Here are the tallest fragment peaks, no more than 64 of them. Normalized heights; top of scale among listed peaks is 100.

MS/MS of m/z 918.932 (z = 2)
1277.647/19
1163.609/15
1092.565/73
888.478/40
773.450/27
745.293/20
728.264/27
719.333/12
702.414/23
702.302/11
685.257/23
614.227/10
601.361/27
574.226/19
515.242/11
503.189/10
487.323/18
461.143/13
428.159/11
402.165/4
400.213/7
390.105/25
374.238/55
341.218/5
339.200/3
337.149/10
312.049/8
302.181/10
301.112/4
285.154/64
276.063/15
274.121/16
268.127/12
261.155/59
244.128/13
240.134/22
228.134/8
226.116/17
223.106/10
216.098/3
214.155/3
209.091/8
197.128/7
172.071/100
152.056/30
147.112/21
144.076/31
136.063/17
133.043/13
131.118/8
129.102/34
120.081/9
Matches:
1. [+43.0058]-QLC[+57.0215]DNAGFDATNILNK (prob. 80%)
Fragment annotation:
y1	147.11
y2	261.16
y3	374.24
y4	487.32
y5	601.36
y6	702.41
y7	773.45
y8	888.48
y10	1092.57
y11	1163.61
y12	1277.65
b1	172.07
b2	285.15
b6	745.29
y1-18	129.10
y2-17	244.13
b2-17	268.13
b3-17	428.16
b6-17	728.26
a1	144.08
internal TN	216.10
internal NI	228.13
internal LC[+57.0215]	274.12
internal C[+57.0215]D	276.06
internal DNA	301.11
internal NIL	341.22
internal C[+57.0215]DN	390.11
internal C[+57.0215]DNA	461.14
internal LC[+57.0215]DN	503.19
Imm-F	120.08
Imm-C(cam)	133.04

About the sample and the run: The sample was prepared from Homo sapiens. Experimental condition: material: cancer cell line. The proteins were cleaved with trypsin. For these measurements the instrument was Q Exactive Plus.